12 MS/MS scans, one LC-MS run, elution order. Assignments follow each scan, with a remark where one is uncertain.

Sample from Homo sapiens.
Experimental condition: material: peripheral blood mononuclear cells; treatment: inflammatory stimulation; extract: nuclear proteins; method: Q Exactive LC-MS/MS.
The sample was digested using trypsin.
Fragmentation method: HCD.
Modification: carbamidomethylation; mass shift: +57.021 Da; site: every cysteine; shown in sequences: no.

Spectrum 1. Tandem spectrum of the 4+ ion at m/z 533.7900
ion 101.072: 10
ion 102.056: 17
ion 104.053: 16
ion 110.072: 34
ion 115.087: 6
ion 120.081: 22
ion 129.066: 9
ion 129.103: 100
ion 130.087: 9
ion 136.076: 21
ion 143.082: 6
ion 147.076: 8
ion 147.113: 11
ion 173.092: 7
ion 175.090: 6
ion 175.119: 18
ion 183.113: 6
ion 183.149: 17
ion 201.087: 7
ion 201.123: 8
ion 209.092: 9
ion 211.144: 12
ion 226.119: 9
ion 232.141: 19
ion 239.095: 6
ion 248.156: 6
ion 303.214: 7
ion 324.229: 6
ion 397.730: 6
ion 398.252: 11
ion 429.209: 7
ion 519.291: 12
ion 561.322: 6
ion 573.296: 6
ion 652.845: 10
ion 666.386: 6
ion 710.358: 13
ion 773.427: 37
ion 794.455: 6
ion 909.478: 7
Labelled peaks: immonium E (102.06), immonium F (120.08), y1-H2O (129.10), y1-NH3 (130.09), y1 (147.11), b2-NH3 (226.12), y2 (303.21), internal-PIL (324.23), y6(2+) (397.73), b4 (429.21), y4 (519.29), y9(2+) (561.32), y11(2+) (666.39), y6 (794.46), y7 (909.48)
Top hit: NKEGN[Deamidated]KEPILVDFKTDRK
Confidence in the match: more likely than not
Other contenders: N[Deamidated]KEGNKEPILVDFKTDRK (less likely)
Same sequence; the site is what is uncertain.
Source protein: Protein SON (SON, P18583); Taxon: Homo sapiens

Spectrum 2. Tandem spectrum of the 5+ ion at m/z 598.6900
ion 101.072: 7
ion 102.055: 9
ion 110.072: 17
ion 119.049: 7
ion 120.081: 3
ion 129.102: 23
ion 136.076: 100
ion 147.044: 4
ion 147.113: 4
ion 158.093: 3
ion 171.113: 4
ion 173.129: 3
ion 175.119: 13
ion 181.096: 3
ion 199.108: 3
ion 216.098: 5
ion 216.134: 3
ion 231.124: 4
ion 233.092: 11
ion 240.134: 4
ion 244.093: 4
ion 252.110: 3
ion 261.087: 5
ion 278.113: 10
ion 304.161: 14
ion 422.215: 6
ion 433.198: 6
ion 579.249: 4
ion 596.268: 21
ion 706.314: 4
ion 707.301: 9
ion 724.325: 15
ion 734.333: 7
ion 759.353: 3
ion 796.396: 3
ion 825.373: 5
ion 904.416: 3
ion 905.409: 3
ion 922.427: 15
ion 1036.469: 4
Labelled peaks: immonium Q (101.07), immonium E (102.06), immonium H (110.07), immonium Y (136.08), y1-NH3 (158.09), internal-PT-CO (171.11), y1 (175.12), internal-PT-H2O (181.10), internal-PT (199.11), internal-SQ (216.10), internal-SK (216.13), internal-NE (244.09), internal-HN (252.11), b2-NH3 (261.09), b2 (278.11), y2 (304.16), y4 (596.27), y5-H2O (706.31), y5-NH3 (707.30), y5 (724.33), y12(2+) (759.35), y6 (825.37), y7-H2O (904.42), y7 (922.43), y8 (1036.47)
Top hit: YNEESQKHAALSLSKEHNPTQYEER selected as M+1
Confidence in the match: highly likely
Other contenders: none
Source protein: Integrin-linked kinase-associated serine/threonine phosphatase 2C (ILKAP, Q9H0C8); Taxon: Homo sapiens

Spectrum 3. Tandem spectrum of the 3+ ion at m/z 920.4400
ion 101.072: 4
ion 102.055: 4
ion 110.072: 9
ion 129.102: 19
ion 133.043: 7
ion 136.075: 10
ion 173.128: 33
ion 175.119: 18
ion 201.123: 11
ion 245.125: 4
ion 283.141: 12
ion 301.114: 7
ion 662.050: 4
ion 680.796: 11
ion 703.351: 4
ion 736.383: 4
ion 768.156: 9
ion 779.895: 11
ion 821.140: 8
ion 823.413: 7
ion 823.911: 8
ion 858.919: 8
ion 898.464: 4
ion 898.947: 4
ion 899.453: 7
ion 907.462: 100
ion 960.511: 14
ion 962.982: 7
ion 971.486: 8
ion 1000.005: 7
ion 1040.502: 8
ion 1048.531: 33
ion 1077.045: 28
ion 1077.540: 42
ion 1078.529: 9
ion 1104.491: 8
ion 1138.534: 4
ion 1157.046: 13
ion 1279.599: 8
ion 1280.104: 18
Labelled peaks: immonium Q (101.07), immonium C(cam) (133.04), a2 (173.13), y1 (175.12), b2 (201.12), internal-PGQ (283.14), y16(2+) (736.38), y17(2+) (779.90), y18(2+) (823.41), y18(2+) 13C (823.91), y19(2+) (858.92), y20-H2O(2+) (898.46), y20-NH3(2+) (898.95), y20-NH3(2+) 13C (899.45), y20(2+) (907.46), y10 (960.51), y21-NH3(2+) (962.98), y21(2+) (971.49), y22(2+) (1000.01), y23(2+) (1048.53), y24(2+) (1077.05), y24(2+) 13C (1077.54), y25(2+) (1157.05), y28(2+) (1279.60), y28(2+) 13C (1280.10)
Top hit: TVSGTCGPGQPASSSGGPGRPISGSVSSAR selected as M+1
Confidence in the match: highly likely
Other contenders: none
Source protein: Protein SPT2 homolog (SPTY2D1, Q68D10); Taxon: Homo sapiens

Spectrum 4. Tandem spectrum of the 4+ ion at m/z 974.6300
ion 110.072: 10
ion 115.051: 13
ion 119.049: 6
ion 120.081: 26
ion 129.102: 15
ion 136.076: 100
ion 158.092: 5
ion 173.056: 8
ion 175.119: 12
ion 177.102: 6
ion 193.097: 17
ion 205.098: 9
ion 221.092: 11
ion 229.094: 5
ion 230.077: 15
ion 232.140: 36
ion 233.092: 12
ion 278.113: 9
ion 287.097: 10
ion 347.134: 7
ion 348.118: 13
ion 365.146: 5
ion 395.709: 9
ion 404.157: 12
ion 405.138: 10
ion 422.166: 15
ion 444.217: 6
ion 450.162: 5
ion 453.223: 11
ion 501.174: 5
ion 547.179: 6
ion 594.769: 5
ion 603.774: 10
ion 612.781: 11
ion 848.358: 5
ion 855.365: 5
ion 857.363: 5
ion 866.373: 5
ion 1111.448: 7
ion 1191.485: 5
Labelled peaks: b2 (115.05), immonium F (120.08), immonium Y (136.08), y1-NH3 (158.09), internal-GD (173.06), y1 (175.12), internal-GF-CO (177.10), internal-GY-CO (193.10), internal-GF (205.10), internal-GY (221.09), internal-NN (229.09), b3 (230.08), y2 (232.14), internal-YN (278.11), b4 (287.10), y6(2+) (395.71), a5 (422.17), y7-H2O(2+) (444.22), b5 (450.16), y7(2+) (453.22), b6-H2O (547.18), y10-H2O(2+) (603.77), y10(2+) (612.78), y15-H2O(2+) (857.36), y21-H2O(2+) (1191.49)
Top hit: GGDGYDGGYGGFDDYGGYNNYGYGN[Deamidated]DGFDDRMRDGR
Confidence in the match: about even
Other contenders: GGDGYDGGYGGFDDYGGYNNYGYGNDGFDDRMRDGR selected as M+1 (less likely); GGDGYDGGYGGFDDYGGYN[Deamidated]NYGYGNDGFDDRMRDGR (less likely); GGDGYDGGYGGFDDYGGYNN[Deamidated]YGYGNDGFDDRMRDGR (less likely)
Source protein: Heterogeneous nuclear ribonucleoprotein H3 (HNRNPH3, P31942); Taxon: Homo sapiens

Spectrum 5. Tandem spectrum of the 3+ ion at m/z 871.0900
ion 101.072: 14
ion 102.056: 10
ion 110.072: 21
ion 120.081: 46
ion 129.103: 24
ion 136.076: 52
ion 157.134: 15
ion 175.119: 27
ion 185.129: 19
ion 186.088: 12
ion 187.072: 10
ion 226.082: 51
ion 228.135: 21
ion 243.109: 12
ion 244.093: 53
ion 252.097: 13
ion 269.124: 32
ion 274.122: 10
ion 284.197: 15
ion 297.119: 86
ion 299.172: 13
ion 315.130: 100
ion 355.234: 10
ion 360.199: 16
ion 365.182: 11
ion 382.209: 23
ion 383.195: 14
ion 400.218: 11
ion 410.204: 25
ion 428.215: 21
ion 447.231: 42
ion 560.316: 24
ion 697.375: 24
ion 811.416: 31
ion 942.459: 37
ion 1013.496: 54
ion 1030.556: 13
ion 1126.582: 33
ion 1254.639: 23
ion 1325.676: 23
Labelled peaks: immonium Q (101.07), a1 (102.06), immonium H (110.07), internal-AL-CO (157.13), y1 (175.12), internal-AL (185.13), internal-NA (186.09), internal-AD (187.07), b2-H2O (226.08), internal-VQ (228.14), internal-NQ (243.11), b2 (244.09), internal-ALV (284.20), b3-H2O (297.12), internal-NAL (299.17), b3 (315.13), y3 (360.20), a4 (400.22), b4-H2O (410.20), b4 (428.22), y4 (447.23), y5 (560.32), y6 (697.38), y7 (811.42), y8 (942.46), y9 (1013.50), y10 (1126.58), y11 (1254.64), y12 (1325.68)
Top hit: ENALVQMADANQAQLAMNHLSGQR selected as M+1
Confidence in the match: highly likely
Other contenders: none
Source protein: Polypyrimidine tract-binding protein 3 (PTBP3, O95758); Taxon: Homo sapiens

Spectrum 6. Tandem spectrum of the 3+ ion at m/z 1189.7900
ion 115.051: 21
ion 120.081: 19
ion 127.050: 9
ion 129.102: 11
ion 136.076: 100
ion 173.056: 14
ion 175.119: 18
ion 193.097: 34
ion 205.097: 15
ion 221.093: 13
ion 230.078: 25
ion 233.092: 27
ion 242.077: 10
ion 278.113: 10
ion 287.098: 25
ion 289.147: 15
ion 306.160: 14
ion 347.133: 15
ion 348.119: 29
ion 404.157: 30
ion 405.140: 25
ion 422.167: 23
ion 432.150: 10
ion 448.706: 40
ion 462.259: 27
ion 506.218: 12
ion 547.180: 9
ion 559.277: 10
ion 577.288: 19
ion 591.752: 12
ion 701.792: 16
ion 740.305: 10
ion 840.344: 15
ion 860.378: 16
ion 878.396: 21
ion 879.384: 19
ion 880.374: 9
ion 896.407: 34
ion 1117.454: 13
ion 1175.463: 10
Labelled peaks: b2 (115.05), immonium F (120.08), immonium Y (136.08), internal-GD (173.06), y1 (175.12), internal-GY-CO (193.10), internal-GF (205.10), internal-GY (221.09), b3 (230.08), internal-YN (278.11), b4 (287.10), y4(2+) (289.15), y2 (306.16), b5-H2O (432.15), y7(2+) (448.71), y3 (462.26), y8(2+) (506.22), b6-H2O (547.18), y4-H2O (559.28), y4 (577.29), y10(2+) (591.75), y12(2+) (701.79), y14(2+) (840.34), y7-H2O (878.40), y7-NH3 (879.38), y7 (896.41), y19(2+) (1117.45)
Top hit: GGDGYDGGYGGFDDYGGYNNYGYGNDGFDDRMR selected as M+1
Confidence in the match: highly likely
Other contenders: none
Source protein: Heterogeneous nuclear ribonucleoprotein H3 (HNRNPH3, P31942); Taxon: Homo sapiens

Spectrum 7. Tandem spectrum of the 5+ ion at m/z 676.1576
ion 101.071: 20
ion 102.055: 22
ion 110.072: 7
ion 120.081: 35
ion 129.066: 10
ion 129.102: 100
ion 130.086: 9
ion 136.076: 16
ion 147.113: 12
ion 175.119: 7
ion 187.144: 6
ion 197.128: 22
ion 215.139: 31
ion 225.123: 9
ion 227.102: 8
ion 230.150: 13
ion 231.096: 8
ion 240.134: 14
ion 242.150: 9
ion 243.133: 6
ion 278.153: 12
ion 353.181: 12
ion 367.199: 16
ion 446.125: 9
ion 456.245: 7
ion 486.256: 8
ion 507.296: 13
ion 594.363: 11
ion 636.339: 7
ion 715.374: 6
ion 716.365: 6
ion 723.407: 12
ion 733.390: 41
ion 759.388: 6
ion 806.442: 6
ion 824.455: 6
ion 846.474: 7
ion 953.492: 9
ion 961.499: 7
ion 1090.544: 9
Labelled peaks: immonium Q (101.07), a1 (102.06), immonium F (120.08), y1-H2O (129.10), y1-NH3 (130.09), y1 (147.11), a2 (215.14), b2-H2O (225.12), internal-PE (227.10), internal-TK (230.15), internal-ET (231.10), internal-IQ (242.15), b2 (243.13), y2 (278.15), b3-H2O (353.18), y6(2+) (367.20), internal-PETK (456.25), b8(2+) (486.26), y4 (507.30), b5-H2O (594.36), y5 (636.34), y6-H2O (715.37), y6-NH3 (716.37), b6-H2O (723.41), y6 (733.39), b7-H2O (824.46), y7 (846.47), b8-H2O (953.49), y8 (961.50), y9 (1090.54)
Top hit: EIQKLETELQEATKEFQIKEDIPETKMK
Confidence in the match: highly likely
Other contenders: none
Source protein: N-myc-interactor (NMI, Q13287); Taxon: Homo sapiens

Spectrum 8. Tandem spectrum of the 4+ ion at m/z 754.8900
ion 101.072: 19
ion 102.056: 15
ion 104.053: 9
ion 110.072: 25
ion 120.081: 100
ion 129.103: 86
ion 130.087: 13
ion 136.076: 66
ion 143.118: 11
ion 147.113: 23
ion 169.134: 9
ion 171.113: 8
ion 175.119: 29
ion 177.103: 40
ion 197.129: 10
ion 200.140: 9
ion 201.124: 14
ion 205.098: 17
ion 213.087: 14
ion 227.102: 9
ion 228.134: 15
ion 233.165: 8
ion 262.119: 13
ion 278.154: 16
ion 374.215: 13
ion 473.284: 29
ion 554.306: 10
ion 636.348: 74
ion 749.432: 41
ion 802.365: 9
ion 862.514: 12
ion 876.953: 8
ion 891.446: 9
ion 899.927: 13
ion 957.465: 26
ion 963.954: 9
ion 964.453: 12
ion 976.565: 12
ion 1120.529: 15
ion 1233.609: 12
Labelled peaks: immonium Q (101.07), immonium F (120.08), immonium Y (136.08), internal-PV-CO (169.13), y1 (175.12), internal-PV (197.13), internal-VQ-CO (200.14), internal-DP (213.09), internal-VQ (228.13), y3 (374.22), y4 (473.28), y5 (636.35), y6 (749.43), y7 (862.51), b15(2+) (899.93), b16(2+) (963.95), b16(2+) 13C (964.45), y8 (976.57)
Top hit: KFFYSDQNVDSRDPVQLNLLYVQAR selected as M+1
Confidence in the match: highly likely
Other contenders: none

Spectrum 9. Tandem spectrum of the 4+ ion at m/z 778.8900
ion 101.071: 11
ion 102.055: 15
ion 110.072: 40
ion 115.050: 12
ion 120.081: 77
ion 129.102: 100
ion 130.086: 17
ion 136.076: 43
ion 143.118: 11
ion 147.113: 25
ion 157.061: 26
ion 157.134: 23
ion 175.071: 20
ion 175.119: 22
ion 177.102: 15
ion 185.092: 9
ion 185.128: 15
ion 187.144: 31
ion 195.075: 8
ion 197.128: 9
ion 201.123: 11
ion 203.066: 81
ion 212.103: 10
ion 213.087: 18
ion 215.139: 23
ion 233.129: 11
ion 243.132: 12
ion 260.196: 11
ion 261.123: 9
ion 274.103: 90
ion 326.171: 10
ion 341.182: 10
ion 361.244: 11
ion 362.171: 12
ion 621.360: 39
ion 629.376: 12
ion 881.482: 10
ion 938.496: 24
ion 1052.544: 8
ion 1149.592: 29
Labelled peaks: immonium Q (101.07), immonium E (102.06), immonium H (110.07), immonium F (120.08), y1-H2O (129.10), y1-NH3 (130.09), immonium Y (136.08), y1 (147.11), internal-AL-CO (157.13), a2 (175.07), internal-AL (185.13), internal-TL-CO (187.14), internal-TL-H2O (197.13), b2 (203.07), internal-NP (212.10), internal-TL (215.14), internal-PY-CO (233.13), internal-LE (243.13), y2 (260.20), internal-PY (261.12), b3 (274.10), y3 (361.24), internal-PYT (362.17), y5 (621.36), y7 (881.48), y8 (938.50), y9 (1052.54), y10 (1149.59)
Top hit: SDALETLGFLNHYQMKNPNGPYPYTLK selected as M+1
Confidence in the match: highly likely
Other contenders: none
Source protein: Heterogeneous nuclear ribonucleoprotein L (HNRNPL, P14866); Taxon: Homo sapiens

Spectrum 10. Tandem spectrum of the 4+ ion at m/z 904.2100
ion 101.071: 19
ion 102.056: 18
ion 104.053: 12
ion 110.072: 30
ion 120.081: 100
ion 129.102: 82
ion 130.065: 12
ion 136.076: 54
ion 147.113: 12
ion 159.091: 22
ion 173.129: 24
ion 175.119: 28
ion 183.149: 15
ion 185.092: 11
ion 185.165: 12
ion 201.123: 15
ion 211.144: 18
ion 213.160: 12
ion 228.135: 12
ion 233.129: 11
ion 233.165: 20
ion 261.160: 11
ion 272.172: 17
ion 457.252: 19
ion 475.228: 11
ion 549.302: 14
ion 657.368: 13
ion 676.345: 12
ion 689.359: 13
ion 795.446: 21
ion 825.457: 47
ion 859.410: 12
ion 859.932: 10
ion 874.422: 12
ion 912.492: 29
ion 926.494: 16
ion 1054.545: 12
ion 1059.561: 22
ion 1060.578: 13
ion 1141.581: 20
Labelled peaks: immonium Q (101.07), immonium M (104.05), immonium F (120.08), internal-IS-CO (173.13), y1 (175.12), internal-PL-CO (183.15), internal-SP (185.09), internal-LV-CO (185.17), internal-IS (201.12), internal-PL (211.14), internal-LV (213.16), internal-NI (228.14), y2 (272.17), y4 (457.25), y6 (657.37), b7 (795.45), y8 (825.46), y17(2+) (859.41), y9 (912.49), b8 (926.49), b9 (1054.55), y10 (1059.56), b10 (1141.58)
Top hit: RQPNISVMQSPLVGVTSTPGTGQSMFSPASIGQPR selected as M+1
Confidence in the match: more likely than not
Other contenders: RQPNISVMQSPLVGVTSTPGTGQ[Deamidated]SMFSPASIGQPR (less likely)
The 1 Da shift has two readings: isotope or deamidation.
Source protein: Nucleoporin NUP35 (NUP35, Q8NFH5); Taxon: Homo sapiens

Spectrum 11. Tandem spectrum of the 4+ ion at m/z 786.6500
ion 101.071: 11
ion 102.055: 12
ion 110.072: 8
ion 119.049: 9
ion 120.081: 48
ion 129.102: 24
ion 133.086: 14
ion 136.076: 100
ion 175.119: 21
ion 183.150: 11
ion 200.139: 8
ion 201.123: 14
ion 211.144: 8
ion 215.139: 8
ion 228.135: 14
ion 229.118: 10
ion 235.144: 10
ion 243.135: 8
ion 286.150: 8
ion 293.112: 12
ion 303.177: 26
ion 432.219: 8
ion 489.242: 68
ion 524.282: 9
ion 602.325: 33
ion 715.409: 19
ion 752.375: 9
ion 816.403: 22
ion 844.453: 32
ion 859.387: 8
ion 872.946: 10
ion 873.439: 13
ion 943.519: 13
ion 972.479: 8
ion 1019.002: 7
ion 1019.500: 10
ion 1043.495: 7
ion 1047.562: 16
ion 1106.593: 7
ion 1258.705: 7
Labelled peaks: immonium Q (101.07), immonium E (102.06), immonium F (120.08), immonium Y (136.08), y1 (175.12), internal-DI-CO (201.12), internal-LE-CO (215.14), internal-DI (229.12), internal-LE (243.14), y2-NH3 (286.15), internal-YE (293.11), y2 (303.18), y3 (432.22), y4 (489.24), y5 (602.33), y6 (715.41), b13(2+) (752.38), b14(2+) (816.40), y7 (844.45), b7 (859.39), b15(2+) (872.95), y8 (943.52), b8 (972.48), b17(2+) (1019.00), b17(2+) 13C (1019.50), y9 (1106.59)
Top hit: DTERNKDIAFLEAQIYEYVEILGEQR selected as M+1
Confidence in the match: highly likely
Other contenders: none
Source protein: Splicing factor 3A subunit 3 (SF3A3, Q12874); Taxon: Homo sapiens

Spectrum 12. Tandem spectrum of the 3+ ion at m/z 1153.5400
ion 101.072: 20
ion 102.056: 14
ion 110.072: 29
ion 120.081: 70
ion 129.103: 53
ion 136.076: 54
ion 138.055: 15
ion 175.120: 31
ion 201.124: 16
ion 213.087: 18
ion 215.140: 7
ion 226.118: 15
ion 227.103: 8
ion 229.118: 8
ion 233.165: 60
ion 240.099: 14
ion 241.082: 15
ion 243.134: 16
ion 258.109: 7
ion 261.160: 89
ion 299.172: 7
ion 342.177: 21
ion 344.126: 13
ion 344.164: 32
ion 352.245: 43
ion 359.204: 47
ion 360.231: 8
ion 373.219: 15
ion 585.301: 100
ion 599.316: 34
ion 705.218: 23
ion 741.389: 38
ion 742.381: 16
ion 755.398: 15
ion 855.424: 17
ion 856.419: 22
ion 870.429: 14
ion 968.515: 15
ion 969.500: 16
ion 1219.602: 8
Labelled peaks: immonium Q (101.07), immonium E (102.06), immonium F (120.08), immonium Y (136.08), y1 (175.12), internal-LS (201.12), internal-PD (213.09), internal-LE-CO (215.14), internal-PE (227.10), internal-DI (229.12), a2 (233.17), internal-QE-H2O (240.10), internal-LE (243.13), internal-QE (258.11), b2 (261.16), y3-NH3 (342.18), internal-PDM (344.13), y3 (359.20), b3 (360.23), y5 (585.30), y7 (741.39), y8 (855.42), y9 (968.52)
Top hit: FLVPDMM[Oxidation]DDICQEQFLELSYLNGVPEPSR
Confidence in the match: about even
Other contenders: FLVPDM[Oxidation]MDDICQEQFLELSYLNGVPEPSR (about even)
Same sequence; the site is what is uncertain.
Source protein: KH domain-containing, RNA-binding, signal transduction-associated protein 1 (KHDRBS1, Q07666); Taxon: Homo sapiens